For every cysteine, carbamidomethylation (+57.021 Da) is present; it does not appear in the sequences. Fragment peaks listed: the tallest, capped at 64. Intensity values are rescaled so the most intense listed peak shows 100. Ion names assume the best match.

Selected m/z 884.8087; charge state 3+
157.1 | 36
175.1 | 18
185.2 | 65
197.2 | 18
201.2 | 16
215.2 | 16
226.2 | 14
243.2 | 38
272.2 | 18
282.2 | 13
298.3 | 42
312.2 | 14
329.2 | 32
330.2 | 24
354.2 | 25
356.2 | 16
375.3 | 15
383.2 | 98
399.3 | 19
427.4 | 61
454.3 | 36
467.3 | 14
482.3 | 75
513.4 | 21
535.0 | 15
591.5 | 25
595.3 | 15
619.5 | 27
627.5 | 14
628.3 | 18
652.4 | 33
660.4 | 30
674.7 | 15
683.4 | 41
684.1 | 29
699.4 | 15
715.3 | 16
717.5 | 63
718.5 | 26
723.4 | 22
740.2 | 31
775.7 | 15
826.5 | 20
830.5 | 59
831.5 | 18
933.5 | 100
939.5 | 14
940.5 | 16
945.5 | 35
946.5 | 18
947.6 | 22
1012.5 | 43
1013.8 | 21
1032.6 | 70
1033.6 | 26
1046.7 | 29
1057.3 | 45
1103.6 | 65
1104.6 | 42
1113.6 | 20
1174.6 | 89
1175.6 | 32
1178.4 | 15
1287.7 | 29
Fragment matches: y1 175.1; y2 272.2; y3 329.2; y5 513.4; y6 660.4; y7 717.5; y8 830.5; y9 945.5; y10 1032.6; y11 1103.6; y12 1174.6; y13 1287.7; y19++ 1013.8; y20++ 1057.3; y21++ 1113.6; y22++ 1178.4; b2 185.2; b3 298.3; b4 427.4; b6 627.5; b9 1012.5; b11++ 619.5; b12++ 683.4; b13++ 740.2; b14++ 775.7; y3-NH3 312.2; y18-H2O++ 947.6; b7-H2O 723.4; a4 399.3; y1-H2O or a2 157.1; y7 isotope 718.5; y8 isotope 831.5; y9 isotope 946.5; y10 isotope 1033.6; y11 isotope 1104.6; y12 isotope 1175.6
Ranked matches:
* ALLEISNRDPQQLAASDLGFALGPR, probability 0.99
Modifications: none; Chemical formula: C116H190N34O37; Mass error: +0.4 ppm; Share of listed intensity explained: 61%; Cleavages seen: 19 of 24; Precursor neutral mass: 2651.404 Da; Stretches of unproven order: A1-L2, N7-D9, P10-Q11, A21-L22

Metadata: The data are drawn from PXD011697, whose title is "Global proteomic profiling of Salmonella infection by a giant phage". Species: Salmonella phage SPN3US. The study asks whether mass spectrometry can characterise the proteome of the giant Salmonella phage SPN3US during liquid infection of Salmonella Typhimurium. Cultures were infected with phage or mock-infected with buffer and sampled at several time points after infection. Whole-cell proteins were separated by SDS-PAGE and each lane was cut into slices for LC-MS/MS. The sample: material: cells; medium: M9CA medium with glucose. Enzymatic digestion was performed using trypsin. Tandem mass spectra were obtained on Orbitrap Fusion Lumos. Fragment masses are of low resolution, good to about 0.5 m/z.